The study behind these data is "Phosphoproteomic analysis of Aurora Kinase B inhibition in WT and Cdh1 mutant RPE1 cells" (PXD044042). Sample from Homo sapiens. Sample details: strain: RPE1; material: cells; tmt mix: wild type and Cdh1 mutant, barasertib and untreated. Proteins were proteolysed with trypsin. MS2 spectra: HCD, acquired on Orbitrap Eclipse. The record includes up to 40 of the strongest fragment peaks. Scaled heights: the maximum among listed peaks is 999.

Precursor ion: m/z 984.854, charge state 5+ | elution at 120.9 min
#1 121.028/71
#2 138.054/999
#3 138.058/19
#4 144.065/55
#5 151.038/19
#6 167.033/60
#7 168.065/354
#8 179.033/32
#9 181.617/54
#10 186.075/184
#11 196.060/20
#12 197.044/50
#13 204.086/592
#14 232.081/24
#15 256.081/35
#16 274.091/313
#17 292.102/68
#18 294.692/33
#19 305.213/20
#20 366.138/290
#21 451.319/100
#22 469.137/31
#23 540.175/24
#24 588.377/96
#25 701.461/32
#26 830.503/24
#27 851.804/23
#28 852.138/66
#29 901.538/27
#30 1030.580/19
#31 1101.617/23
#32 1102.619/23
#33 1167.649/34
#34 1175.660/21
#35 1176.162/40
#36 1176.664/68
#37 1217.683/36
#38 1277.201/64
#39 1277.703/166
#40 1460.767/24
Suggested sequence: [+304.2071]-GLGFN[+2569.9046]LTELAEAEIHK[+304.2071]
Probability: 90%
Molecular formula: C192[13C]14H333N29[15N]4O102 | Intensity explained: 87% | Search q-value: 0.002 | Species: Bos taurus | Observed mass: 4919.234 Da | Order not shown by the fragments: G1-L9
Interpreted peaks:
- HexNAc fragment, 138.054
- HexNAc fragment, 144.065
- HexNAc-2H2O, 168.065
- HexNAc-H2O, 186.075
- HexNAc, 204.086
- NeuAc-H2O, 274.091
- NeuAc, 292.102
- y2²⁺, 294.692
- whole tag, 305.213
- HexHexNAc, 366.138
- y1, 451.319
- y2, 588.377
- y3, 701.461
- y4, 830.503
- Y1³⁺, 851.804
- Y1³⁺ isotope, 852.138
- y5, 901.538
- y6, 1030.580
- y7, 1101.617
- y7 isotope, 1102.619
- Y0²⁺, 1175.660
- Y0²⁺ isotope, 1176.162
- Y0²⁺ 2nd isotope, 1176.664
- Y1²⁺, 1277.201
- Y1²⁺ isotope, 1277.703